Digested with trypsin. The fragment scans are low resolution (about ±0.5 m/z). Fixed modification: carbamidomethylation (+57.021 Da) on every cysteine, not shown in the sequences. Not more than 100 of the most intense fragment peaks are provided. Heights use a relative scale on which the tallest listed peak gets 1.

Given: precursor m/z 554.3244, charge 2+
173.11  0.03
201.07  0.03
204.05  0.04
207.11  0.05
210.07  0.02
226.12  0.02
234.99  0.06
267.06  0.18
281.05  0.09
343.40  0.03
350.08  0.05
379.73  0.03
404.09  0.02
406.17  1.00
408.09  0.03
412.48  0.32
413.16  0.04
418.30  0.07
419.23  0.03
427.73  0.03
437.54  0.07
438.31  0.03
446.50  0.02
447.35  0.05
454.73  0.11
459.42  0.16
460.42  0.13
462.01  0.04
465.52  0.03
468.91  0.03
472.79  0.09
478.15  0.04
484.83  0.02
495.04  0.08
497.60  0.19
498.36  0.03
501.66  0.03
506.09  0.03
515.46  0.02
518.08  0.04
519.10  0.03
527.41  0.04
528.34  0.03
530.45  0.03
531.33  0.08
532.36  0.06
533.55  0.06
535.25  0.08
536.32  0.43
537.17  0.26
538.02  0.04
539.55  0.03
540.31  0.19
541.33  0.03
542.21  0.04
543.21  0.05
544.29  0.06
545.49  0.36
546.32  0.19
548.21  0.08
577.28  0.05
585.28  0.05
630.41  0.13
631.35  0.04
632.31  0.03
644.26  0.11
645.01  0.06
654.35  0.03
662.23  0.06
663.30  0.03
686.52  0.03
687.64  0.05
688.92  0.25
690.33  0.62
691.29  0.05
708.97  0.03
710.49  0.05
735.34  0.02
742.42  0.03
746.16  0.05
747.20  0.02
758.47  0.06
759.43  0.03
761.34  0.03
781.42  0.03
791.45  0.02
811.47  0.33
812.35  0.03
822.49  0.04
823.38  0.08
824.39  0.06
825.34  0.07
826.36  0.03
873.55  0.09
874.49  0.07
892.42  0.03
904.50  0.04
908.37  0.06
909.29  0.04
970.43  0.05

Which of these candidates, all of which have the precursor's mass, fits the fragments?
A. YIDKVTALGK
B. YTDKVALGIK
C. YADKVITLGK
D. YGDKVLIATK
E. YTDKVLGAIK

C
For the b and y ions, the match counts are 4 for A, 4 for B, 16 for C, 3 for D and 3 for E.

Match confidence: 0.99
Fragment matches: y2 204.05; a2 207.11; b3 350.08; y4 418.30; y4 isotope 419.23; y9++ 472.79; b4 478.15; y5 531.33; precursor-H2O++ 545.49; b5 577.28; y6 630.41; y6 isotope 631.35; b6 690.33; b6 isotope 691.29; y7 758.47; y7 isotope 759.43; b7 791.45; y8 873.55; b8 904.50